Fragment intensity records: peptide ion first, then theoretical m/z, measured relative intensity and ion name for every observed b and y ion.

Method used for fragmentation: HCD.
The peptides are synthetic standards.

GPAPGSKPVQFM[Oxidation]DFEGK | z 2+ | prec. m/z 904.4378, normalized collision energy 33
147.113 45 y1
155.081 100 b2
204.134 76 y2
226.119 51 b3
333.177 36 y3
480.245 58 y4
595.272 37 y5
595.320 20 b7
607.305 68 b12^2
791.882 58 y14^2
827.401 17 y15^2
1213.556 97 y10
1341.651 19 y11

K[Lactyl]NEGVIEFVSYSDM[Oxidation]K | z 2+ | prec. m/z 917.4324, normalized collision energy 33
147.113 12 y1
294.148 50 y2
315.166 100 b2
409.175 21 y3
444.209 47 b3
496.207 41 y4
501.230 30 b4
600.299 24 b5
659.271 28 y5
713.383 5 b6
746.303 60 y6
845.371 20 y7
992.439 28 y8
1121.482 33 y9
1234.566 37 y10
1333.634 6 y11
1338.658 10 b11
1390.656 13 y12
1519.698 11 y13
1633.741 4 y14

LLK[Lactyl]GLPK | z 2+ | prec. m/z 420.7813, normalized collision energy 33
147.113 25 y1
227.175 8 b2
244.166 100 y2
357.250 5 y3
364.239 4 y6^2
414.271 18 y4
484.313 14 b4
614.387 68 y5
727.471 28 y6

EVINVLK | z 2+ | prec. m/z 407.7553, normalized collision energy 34
147.113 83 y1
229.118 14 b2
260.197 100 y2
342.202 11 b3
359.265 9 y3
456.245 9 b4

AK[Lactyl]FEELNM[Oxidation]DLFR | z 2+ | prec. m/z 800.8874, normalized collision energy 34
175.119 74 y1
272.160 100 b2
322.187 9 y2
419.229 21 b3
435.271 25 y3
811.377 23 y6
924.461 24 y7
1053.503 23 y8
1182.546 37 y9
1329.614 52 y10

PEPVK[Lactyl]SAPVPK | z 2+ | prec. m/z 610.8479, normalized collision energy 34
147.113 9 y1
227.103 45 b2
244.166 100 y2
312.174 1 b5^2
324.155 5 b3
343.234 1 y3
355.690 1 b6^2
391.208 1 b7^2
399.740 3 y7^2
423.224 6 b4
439.735 1 b8^2
440.287 21 y4
449.274 4 y8^2
497.800 71 y9^2
511.324 8 y5
598.356 24 y6
623.340 7 b5
710.372 3 b6
781.409 10 b7
798.472 37 y7
878.462 3 b8
897.540 12 y8
977.530 5 b9
994.593 91 y9
1123.636 6 y10

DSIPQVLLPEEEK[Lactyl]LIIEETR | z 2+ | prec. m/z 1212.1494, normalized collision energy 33
175.119 5 y1
203.066 2 b2
276.167 9 y2
316.150 1 b3
405.209 6 y3
534.252 5 y4
640.330 5 b6
647.336 7 y5
753.414 3 b7
760.420 4 y6
779.404 2 y12^2
873.504 4 y7
1073.620 6 y8
1202.663 5 y9
1331.705 6 y10
1460.748 3 y11
1557.801 100 y12
1670.885 18 y13
1783.969 12 y14
1883.037 4 y15

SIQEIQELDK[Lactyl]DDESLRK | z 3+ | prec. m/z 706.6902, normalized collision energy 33
147.113 40 y1
201.123 63 b2
303.214 21 y2
329.182 36 b3
416.298 16 y3
458.225 29 b4
503.330 24 y4
531.775 31 y8^2
589.288 36 y9^2
632.373 40 y5
645.830 30 y10^2
710.352 51 y11^2
747.400 55 y6
862.427 82 y7
1062.543 62 y8
1177.570 100 y9
1290.654 46 y10
1419.696 31 y11

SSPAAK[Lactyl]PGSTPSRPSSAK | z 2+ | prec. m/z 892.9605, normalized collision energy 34
272.124 1 b3
343.161 6 b4
414.198 7 b5
489.267 3 y5
586.307 5 y12^2
614.314 4 b6
686.365 6 y13^2
805.928 9 y16^2
930.500 4 y9
1017.532 2 y10
1074.554 5 y11
1171.607 100 y12
1371.723 7 y13
1442.760 5 y14

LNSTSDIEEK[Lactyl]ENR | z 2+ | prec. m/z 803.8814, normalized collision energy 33
175.119 27 y1
228.134 54 b2
289.162 25 y2
315.166 7 b3
416.214 4 b4
418.204 21 y3
618.321 32 y4
747.363 42 y5
876.406 100 y6
989.490 59 y7
1104.517 52 y8
1191.549 83 y9
1292.596 41 y10
1379.629 36 y11
1432.644 6 b12

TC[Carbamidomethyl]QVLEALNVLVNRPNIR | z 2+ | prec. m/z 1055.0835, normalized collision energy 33
175.119 89 y1
262.086 43 b2
288.203 15 y2
390.144 66 b3
489.213 62 b4
499.299 87 y4
689.917 100 y12^2
731.339 17 b6
1029.503 15 b9
1128.572 19 b10
1378.828 28 y12
1507.870 28 y13
1610.868 33 b14
1620.954 34 y14